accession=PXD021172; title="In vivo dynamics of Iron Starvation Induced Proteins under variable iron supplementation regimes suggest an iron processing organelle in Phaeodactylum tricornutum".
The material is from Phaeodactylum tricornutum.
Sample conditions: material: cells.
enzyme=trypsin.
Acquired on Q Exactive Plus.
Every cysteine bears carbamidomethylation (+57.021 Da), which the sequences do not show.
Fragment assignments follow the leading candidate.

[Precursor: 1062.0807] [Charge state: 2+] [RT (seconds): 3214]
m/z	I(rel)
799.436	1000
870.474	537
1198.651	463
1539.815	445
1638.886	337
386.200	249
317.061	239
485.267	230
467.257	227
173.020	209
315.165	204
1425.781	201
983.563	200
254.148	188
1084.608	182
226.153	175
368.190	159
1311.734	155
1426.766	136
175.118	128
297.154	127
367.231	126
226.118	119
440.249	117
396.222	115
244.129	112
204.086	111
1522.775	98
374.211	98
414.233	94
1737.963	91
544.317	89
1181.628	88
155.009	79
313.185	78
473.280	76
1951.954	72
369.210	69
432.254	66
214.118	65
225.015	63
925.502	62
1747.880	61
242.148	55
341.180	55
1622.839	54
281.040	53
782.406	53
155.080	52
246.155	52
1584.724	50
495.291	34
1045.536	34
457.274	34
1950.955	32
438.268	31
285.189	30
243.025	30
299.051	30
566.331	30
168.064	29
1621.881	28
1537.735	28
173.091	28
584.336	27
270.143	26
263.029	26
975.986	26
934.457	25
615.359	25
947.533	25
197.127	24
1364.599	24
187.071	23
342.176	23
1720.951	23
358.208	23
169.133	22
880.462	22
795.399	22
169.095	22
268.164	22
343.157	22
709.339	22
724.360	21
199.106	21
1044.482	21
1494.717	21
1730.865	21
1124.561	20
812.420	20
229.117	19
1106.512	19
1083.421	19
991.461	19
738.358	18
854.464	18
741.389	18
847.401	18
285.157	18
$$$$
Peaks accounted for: y1+ +R at 175.118, y2+ +A at 246.155, y3+ +Q at 374.211, y4+ +V at 473.280, y5+ +A at 544.317, y6+ +A at 615.359, y8+ +PS at 799.436, y9+ +A at 870.474, y10+ +L at 983.563, y11+ +T at 1084.608, y12+ +N at 1198.651, y13+ +L at 1311.734, y14+ +N at 1425.781, y15+ +N at 1539.815, y16+ +V at 1638.886, y17+ +V at 1737.963, b2+ +AT at 173.091, b3+ +A at 244.129, b4+ +A at 315.165, b5+ +A at 386.200, b6+ +V at 485.267, b7+ +V at 584.336, b9+ +NN at 812.420, b10+ +L at 925.502, y8-NH3+ at 782.406, y12-NH3+ at 1181.628, y15-NH3+ at 1522.775, y16-NH3+ at 1621.881, y17-NH3+ at 1720.951, b2-H2O+ at 155.080, b3-H2O+ at 226.118, b4-H2O+ at 297.154, b5-H2O+ at 368.190, b6-H2O+ at 467.257, b7-H2O+ at 566.331, b9-NH3+ at 795.399, a5+ at 358.208, a6+ at 457.274, int. AP at 169.095, int. VN at 214.118, int. AAV at 242.148, int. VVN at 313.185, int. NNL at 342.176, int. LAPS at 369.210
Candidate sequences:
* ATAAAVVNNLNTLAPSAAVQAR (99%)
Molecular formula: C90H155N29O30; Explained intensity: 69%; Protein match: GYF domain-containing protein (PTTT1_LOCUS45594, A0A8J9SV53); Position in protein: 855-876; Species: Phaeodactylum tricornutum; Observed mass: 2122.147 Da